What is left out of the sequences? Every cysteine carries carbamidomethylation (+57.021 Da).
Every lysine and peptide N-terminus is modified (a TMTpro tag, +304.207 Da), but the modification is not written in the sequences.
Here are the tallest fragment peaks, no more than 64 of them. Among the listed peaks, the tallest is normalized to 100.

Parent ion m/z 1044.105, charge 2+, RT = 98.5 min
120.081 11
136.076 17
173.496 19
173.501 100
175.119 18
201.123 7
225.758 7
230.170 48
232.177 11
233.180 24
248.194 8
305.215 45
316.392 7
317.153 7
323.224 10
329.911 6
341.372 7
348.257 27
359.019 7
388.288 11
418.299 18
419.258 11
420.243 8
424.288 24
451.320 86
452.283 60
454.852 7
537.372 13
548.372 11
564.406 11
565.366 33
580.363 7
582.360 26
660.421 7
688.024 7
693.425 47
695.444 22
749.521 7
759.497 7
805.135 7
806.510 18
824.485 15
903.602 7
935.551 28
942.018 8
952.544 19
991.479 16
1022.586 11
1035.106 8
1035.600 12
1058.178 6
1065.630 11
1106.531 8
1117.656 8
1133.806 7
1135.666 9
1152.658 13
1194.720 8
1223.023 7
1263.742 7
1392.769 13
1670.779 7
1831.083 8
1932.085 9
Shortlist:
#1 FLQLESLQELMK (very high, 99%)
Modified residues: only the fixed ones; Elemental formula: C83[13C]14H161N17[15N]4O26S; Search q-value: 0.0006; Protein: Golgi brefeldin A resistant guanine nucleotide exchange factor 1 (Gbf1, F1M8X9); Taxon: Rattus norvegicus; Order taken from the database: none
Peak assignments:
ion	m/z
y1 +K	451.320
y2 +M	582.360
y3 +L	695.444
y4 +E	824.485
y5 +Q	952.544
y6 +L	1065.630
y7 +S	1152.658
b1 +F	452.283
b2 +L	565.366
b3 +Q	693.425
b4 +L	806.510
b5 +E	935.551
b6 +S	1022.586
b7 +L	1135.666
b9 +QE	1392.769
b7-H2O	1117.656
a1	424.288
a2	537.372
precursor-H2O++	1035.106
precursor-NH3++	1035.600
internal SL	201.123
imm. F	120.081
intact tag	305.215

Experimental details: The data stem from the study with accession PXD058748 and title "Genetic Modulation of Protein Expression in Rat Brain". Sample from Rattus norvegicus. The sample: material: whole brain. Proteins were digested with trypsin. Setup: Orbitrap Fusion, HCD.